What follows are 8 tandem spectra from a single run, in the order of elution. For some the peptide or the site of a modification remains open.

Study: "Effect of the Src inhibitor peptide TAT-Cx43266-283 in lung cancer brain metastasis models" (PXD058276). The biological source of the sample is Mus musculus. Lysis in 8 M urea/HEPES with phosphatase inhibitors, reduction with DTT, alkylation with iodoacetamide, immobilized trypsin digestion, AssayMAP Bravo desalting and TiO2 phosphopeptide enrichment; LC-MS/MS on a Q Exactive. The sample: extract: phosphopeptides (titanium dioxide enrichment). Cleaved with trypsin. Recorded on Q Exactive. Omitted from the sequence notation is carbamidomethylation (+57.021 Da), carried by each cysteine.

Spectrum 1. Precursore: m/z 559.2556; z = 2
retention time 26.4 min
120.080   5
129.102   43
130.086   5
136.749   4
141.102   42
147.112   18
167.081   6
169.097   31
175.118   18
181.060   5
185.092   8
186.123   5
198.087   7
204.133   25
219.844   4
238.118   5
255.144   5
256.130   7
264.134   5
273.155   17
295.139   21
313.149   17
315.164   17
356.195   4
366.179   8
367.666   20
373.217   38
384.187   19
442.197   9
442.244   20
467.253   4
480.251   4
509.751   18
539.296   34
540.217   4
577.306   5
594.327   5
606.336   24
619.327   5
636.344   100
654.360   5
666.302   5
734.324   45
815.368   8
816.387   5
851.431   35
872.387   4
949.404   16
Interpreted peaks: y1 +R at 175.12; y3 +PT at 373.22; y4 +S(+79.97) at 540.22; y6 +PP at 734.32; y6++ at 367.67; y8 +SQ at 949.40; b2 +AP at 169.10; b3 +S at 256.13; b4 +Q at 384.19; y3-NH3 at 356.20; y4-H3PO4 at 442.24; y5-H3PO4 at 539.30; y6-H3PO4 at 636.34; y8-H3PO4 at 851.43; b3-H2O at 238.12; b4-H2O at 366.18; a2 at 141.10; internal PS-H2O at 167.08; internal PS at 185.09; internal PSQ-H2O at 295.14; internal PSQ at 313.15
Candidate: APSQPPS(+79.97)PTR [99%]
PTMs: phosphorylation on S7 | Bond coverage: 6 of 9 | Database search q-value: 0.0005 | Protein's organism: Mus musculus | Residues whose order the peaks leave open: A1-P2, P8-T9

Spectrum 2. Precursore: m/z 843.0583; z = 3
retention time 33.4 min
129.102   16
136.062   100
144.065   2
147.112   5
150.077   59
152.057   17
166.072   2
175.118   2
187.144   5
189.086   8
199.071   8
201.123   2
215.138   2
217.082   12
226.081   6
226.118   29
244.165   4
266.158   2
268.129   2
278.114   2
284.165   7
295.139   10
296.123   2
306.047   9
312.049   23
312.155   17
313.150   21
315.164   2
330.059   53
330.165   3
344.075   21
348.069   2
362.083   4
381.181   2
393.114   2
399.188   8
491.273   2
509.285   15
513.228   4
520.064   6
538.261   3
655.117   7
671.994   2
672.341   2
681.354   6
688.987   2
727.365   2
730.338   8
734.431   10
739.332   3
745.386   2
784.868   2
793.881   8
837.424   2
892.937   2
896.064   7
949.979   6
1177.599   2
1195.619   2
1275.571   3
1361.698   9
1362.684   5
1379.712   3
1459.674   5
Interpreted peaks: y1 +K at 147.11; y4 +PQH at 509.29; y6 +PK at 734.43; y12 at 1459.67; y12++ at 730.34; b2 +DT at 217.08; b3 +L at 330.17; y1-H2O at 129.10; y4-H2O at 491.27; y10-H3PO4 at 1177.60; y12-H3PO4 at 1361.70; y12-H3PO4++ at 681.35; y13-H3PO4++ at 745.39; y15-H3PO4++ at 837.42; y17-H3PO4++ at 949.98; b2-H2O at 199.07; b3-H2O at 312.16; b4-H2O at 399.19; b5-H2O at 513.23; b7-NH3 at 739.33; a2 at 189.09; internal PQS-H2O at 295.14; internal PQS at 313.15; internal LSN at 315.16; internal PQSPQ at 538.26
Candidate: DTLSNPQSPQPSPYNS(+79.97)PKPQHK [50%]; or DTLSNPQSPQPS(+79.97)PYNSPKPQHK [40%]
Protein's organism: Mus musculus

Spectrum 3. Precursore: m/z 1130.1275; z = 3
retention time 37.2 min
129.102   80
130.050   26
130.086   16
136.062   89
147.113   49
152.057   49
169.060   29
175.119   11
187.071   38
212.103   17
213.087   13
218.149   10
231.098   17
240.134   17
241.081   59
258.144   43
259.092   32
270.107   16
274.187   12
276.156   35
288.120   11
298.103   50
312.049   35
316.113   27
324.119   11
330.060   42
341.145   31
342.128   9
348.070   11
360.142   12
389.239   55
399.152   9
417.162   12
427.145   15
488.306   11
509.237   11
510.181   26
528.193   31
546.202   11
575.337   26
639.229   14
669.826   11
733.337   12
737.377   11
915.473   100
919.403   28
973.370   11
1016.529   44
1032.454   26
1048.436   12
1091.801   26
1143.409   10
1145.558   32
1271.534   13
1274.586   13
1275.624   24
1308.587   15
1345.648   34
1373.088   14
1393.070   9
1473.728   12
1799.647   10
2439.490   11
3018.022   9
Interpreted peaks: y1 +K at 147.11; y2 +E at 276.16; y3 +L at 389.24; y4 +V at 488.31; y5 +S at 575.34; y8 +PNE at 915.47; y9 +T at 1016.53; y10 +E at 1145.56; y11 +E at 1274.59; y12 +A at 1345.65; y13 +K at 1473.73; y13++ at 737.38; b2 +EG at 187.07; b3 +E at 316.11; b5 +ET at 546.20; y1-H2O at 129.10; y1-NH3 at 130.09; y2-H2O at 258.14; y23-H3PO4++ at 1308.59; y24-H3PO4++ at 1373.09; b2-H2O at 169.06; b3-H2O at 298.10; b4-H2O at 427.15; b5-H2O at 528.19; b17-H3PO4++ at 973.37; a3 at 288.12; internal PN at 212.10; internal ET-H2O at 213.09; internal ET at 231.10; internal EE-H2O at 241.08; internal EE at 259.09; internal PNE at 341.15; internal EET-H2O at 342.13; internal EET at 360.14; internal GEET at 417.16
Candidate: EGEETEGS(+79.97)EEEDRENDKAEETPNESVLEK [99%]
PTMs: phosphorylation on S8 | Bond coverage: 14 of 28 | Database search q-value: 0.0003 | Protein's organism: Mus musculus | Residues whose order the peaks leave open: E1-G2, E4-T5, E6-D16, P22-E24

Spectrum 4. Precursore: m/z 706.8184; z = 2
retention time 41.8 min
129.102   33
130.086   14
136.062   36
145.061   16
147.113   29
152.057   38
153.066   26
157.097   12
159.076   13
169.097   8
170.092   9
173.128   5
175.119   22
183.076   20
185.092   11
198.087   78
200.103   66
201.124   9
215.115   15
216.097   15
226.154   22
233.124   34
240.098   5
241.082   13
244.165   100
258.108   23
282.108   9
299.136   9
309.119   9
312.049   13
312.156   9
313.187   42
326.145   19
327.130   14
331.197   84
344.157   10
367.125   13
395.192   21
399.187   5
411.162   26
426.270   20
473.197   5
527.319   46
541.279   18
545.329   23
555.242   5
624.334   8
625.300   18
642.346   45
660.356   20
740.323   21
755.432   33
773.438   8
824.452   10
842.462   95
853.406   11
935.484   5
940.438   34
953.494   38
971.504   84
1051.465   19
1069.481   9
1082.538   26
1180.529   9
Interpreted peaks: y1 +K at 147.11; y2 +P at 244.17; y3 +S(+79.97) at 411.16; y5 +TI at 625.30; y6 +D at 740.32; y7 +L at 853.41; y8 +S at 940.44; y9 +E at 1069.48; b2 +GS at 145.06; b3 +A at 216.10; b4 +Q at 344.16; b5 +E at 473.20; y1-H2O at 129.10; y1-NH3 at 130.09; y2-H2O at 226.15; y3-H3PO4 at 313.19; y4-H3PO4 at 426.27; y5-H3PO4 at 527.32; y6-H3PO4 at 642.35; y7-H3PO4 at 755.43; y8-H3PO4 at 842.46; y9-H3PO4 at 971.50; y9-H2O at 1051.47; b3-H2O at 198.09; b4-H2O at 326.15; b4-NH3 at 327.13; internal SA at 159.08; internal SL-CO at 173.13; internal AQ at 200.10; internal SL at 201.12; internal QE-H2O at 240.10; internal QE at 258.11
Candidate: GSAQESLDTIS(+79.97)PK [98%]
PTMs: phosphorylation on S11 | Bond coverage: 10 of 12 | Protein's organism: Mus musculus | Residues whose order the peaks leave open: G1-S2, T9-I10

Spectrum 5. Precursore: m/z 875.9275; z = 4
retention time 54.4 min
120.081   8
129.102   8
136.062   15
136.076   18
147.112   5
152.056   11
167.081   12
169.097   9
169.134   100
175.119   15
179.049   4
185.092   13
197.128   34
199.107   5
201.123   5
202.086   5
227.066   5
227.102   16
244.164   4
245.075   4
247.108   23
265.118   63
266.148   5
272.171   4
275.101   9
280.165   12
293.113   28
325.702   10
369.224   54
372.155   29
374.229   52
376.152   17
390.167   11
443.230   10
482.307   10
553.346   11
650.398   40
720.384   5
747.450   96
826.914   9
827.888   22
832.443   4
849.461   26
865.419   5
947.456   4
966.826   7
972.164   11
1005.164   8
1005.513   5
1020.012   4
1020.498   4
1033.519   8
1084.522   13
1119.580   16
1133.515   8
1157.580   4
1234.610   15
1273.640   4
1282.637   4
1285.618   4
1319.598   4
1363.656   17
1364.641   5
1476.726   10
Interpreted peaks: y1 +R at 175.12; y2 +P at 272.17; y3 +P at 369.22; y4 +L at 482.31; y5 +A at 553.35; y6 +P at 650.40; y6++ at 325.70; y7 +P at 747.45; y7++ at 374.23; y10 +NEE at 1119.58; y11 +D at 1234.61; y12 +E at 1363.66; y13 +L at 1476.73; y18++ at 1033.52; b2 +EY at 293.11; b3 +P at 390.17; b2-H2O at 275.10; b3-H2O at 372.16; a2 at 265.12; internal SP-H2O at 167.08; internal PA at 169.10; internal PV-CO at 169.13; internal SP at 185.09; internal PV at 197.13; internal PT at 199.11; internal ED-H2O at 227.07; internal EP at 227.10; internal ED at 245.08; internal PPA at 266.15; immonium Y at 136.08
Candidate: EYPVPS(+79.97)LPTRQSPLQNHLEDNEEPPALPPR [45%]; or EYPVPSLPTRQS(+79.97)PLQNHLEDNEEPPALPPR [40%]
Protein's organism: Mus musculus

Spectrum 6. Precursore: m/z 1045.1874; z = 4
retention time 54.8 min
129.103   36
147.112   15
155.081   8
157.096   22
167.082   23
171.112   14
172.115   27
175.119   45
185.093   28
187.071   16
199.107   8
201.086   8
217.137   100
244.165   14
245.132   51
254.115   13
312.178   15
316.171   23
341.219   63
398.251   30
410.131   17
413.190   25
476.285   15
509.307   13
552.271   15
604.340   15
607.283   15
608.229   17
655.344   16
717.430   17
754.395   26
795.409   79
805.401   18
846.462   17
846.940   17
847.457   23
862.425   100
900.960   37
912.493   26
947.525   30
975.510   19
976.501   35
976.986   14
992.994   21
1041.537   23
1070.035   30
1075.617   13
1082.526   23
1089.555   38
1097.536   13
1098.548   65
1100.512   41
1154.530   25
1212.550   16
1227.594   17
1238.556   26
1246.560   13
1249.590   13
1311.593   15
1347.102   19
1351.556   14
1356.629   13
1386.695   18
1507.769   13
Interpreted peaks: y1 +R at 175.12; y2 +H at 312.18; y10 at 1100.51; b3 +IQR at 398.25; b8 at 912.49; b9 +E at 1041.54; b10 +G at 1098.55; b11 +E at 1227.59; b12 +E at 1356.63
Candidate: IQRPSTTQEGEEMETDMDVADVTMESS(+79.97)PGSSISMEHR [55%]; or IQRPSTTQEGEEMETDMDVADVTMES(+79.97)SPGSSISMEHR [20%]; or IQRPSTTQEGEEMETDMDVADVT(+79.97)MESSPGSSISMEHR [5%]; or IQRPSTTQEGEEMET(+79.97)DMDVADVTMESSPGSSISMEHR [5%]
Protein's organism: Mus musculus

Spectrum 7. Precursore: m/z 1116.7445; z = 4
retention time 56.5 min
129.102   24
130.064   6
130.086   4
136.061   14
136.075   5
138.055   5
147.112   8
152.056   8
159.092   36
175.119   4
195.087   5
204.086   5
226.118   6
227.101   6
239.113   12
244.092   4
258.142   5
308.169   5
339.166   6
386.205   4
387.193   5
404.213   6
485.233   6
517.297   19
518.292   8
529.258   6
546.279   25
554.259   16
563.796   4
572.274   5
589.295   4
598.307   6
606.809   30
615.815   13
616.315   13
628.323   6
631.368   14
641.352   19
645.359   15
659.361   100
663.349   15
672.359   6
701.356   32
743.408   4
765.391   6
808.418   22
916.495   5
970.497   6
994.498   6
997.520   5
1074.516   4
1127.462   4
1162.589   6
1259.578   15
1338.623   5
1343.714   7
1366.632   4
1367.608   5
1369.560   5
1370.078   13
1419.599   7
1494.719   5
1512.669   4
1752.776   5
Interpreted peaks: y1 +K at 147.11; y3 +QE at 404.21; y4 +L at 517.30; y5 +Q at 645.36; y6 +Y at 808.42; y7 +W at 994.50; y10 +NEE at 1366.63; y11 +K at 1494.72; y13 +EE at 1752.78; b2 +TH at 239.11; b5 +GHL at 546.28; b6 +I at 659.36; b12++ at 615.82; b13 +L at 1343.71; b13++ at 672.36; b14++ +W at 765.39; y1-H2O at 129.10; y1-NH3 at 130.09; y2-H2O at 258.14; y3-H2O at 386.21; y3-NH3 at 387.19; y5-NH3 at 628.32; y22-H3PO4++ at 1369.56; b6-H2O at 641.35; b10-H2O at 997.52; b12-H2O++ at 606.81; b13-H2O++ at 663.35; a6 at 631.37; internal HG at 195.09; internal NE at 244.09; internal GHL at 308.17; internal PTGTQ at 485.23; immonium Y at 136.08; immonium W at 159.09; b12++ 13C at 616.32
Candidate: THGHLIPTGTQSLWVGNS(+79.97)DEDEEQEEKNEEWYQLQEK [85%]
PTMs: phosphorylation on S18 | Bond coverage: 15 of 36 | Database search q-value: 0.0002 | Protein's organism: Mus musculus | Residues whose order the peaks leave open: T1-H2, G3-L5, P7-S12, V15-Q24, N28-E30, Q35-E36

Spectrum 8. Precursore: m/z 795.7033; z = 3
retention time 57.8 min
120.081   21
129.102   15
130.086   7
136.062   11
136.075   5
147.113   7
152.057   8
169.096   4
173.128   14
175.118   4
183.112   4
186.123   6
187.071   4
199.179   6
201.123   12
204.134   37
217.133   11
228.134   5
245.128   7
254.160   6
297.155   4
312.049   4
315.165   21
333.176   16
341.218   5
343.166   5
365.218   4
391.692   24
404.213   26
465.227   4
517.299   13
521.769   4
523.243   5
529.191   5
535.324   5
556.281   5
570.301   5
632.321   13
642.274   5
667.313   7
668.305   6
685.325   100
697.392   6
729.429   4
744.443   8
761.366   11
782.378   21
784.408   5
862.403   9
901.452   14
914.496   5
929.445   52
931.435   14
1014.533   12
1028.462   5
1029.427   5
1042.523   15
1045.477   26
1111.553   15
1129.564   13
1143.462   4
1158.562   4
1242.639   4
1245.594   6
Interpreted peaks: y1 +K at 147.11; y2 +G at 204.13; y3 +E at 333.18; y4 +A at 404.21; y5 +L at 517.30; y6 +D at 632.32; y7 +E at 761.37; y8 +T at 862.40; y10 +NS(+79.97) at 1143.46; b2 +RP at 254.16; b6 at 570.30; b7 +D at 685.33; b7++ at 343.17; b8 +P at 782.38; b8++ at 391.69; b9 +F at 929.45; b9++ at 465.23; b10 +L at 1042.52; b10++ at 521.77; b11 +S at 1129.56; b12 +L at 1242.64; y1-H2O at 129.10; y1-NH3 at 130.09; y2-H2O at 186.12; y3-H2O at 315.17; y9-H3PO4 at 931.44; y10-H3PO4 at 1045.48; y10-H3PO4++ at 523.24; y11-H3PO4 at 1158.56; y12-H3PO4 at 1245.59; b7-H2O at 667.31; b7-NH3 at 668.31; b11-H2O at 1111.55; b11-H2O++ at 556.28; a9 at 901.45; a10 at 1014.53; internal PA at 169.10; internal LS-CO at 173.13; internal LS-H2O at 183.11; internal EG at 187.07; internal LS at 201.12; internal PF-CO at 217.13; internal LN at 228.13; internal PF at 245.13; immonium F at 120.08
Candidate: RPAASSDPFLSLNS(+79.97)TEDLAEGK [95%]; or RPAASSDPFLSLNST(+79.97)EDLAEGK [5%]
PTMs: phosphorylation on S14 | Bond coverage: 16 of 21 | Protein's organism: Mus musculus | Residues whose order the peaks leave open: R1-P2, A3-S6, N13-S14